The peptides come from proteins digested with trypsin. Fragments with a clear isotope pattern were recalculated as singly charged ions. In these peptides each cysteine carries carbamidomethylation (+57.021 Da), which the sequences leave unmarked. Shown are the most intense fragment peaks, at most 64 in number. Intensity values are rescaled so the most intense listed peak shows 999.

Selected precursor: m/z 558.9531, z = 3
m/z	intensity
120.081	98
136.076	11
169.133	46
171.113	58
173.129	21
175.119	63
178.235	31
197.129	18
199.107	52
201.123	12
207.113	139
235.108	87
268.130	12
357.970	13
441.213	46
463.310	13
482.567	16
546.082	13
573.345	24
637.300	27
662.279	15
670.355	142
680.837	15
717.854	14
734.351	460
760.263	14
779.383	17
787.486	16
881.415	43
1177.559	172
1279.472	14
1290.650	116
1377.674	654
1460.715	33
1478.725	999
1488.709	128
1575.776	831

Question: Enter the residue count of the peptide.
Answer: 14 residues.

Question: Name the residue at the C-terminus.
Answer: R (arginine).

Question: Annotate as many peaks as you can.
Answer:
mz,ion
175.119,y1 +R
573.345,y4 +ELR
1177.559,y9
1290.650,y10 +L
1377.674,y11 +S
1478.725,y12 +T
1575.776,y13 +P
197.129,b2 +VP
1460.715,y12-H2O
779.383,y13-H2O 2+
169.133,a2
171.113,int(PT-CO)
173.129,int(SL-CO)
199.107,int(PT)
201.123,int(SL)

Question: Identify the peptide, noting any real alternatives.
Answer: VPTSLSSEWDELRR
P(correct): 0.99

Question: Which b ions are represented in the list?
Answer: b2.

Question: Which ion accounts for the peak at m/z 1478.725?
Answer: Assignment for m/z 1478.725: y12, i.e. the last 12 residues (TSLSSEWDELRR), charge 1+.

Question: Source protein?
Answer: Rho guanine nucleotide exchange factor 1-like isoform X1 (LOC113497288, A0A7E5VW62, Trichoplusia ni), residues 322 to 335.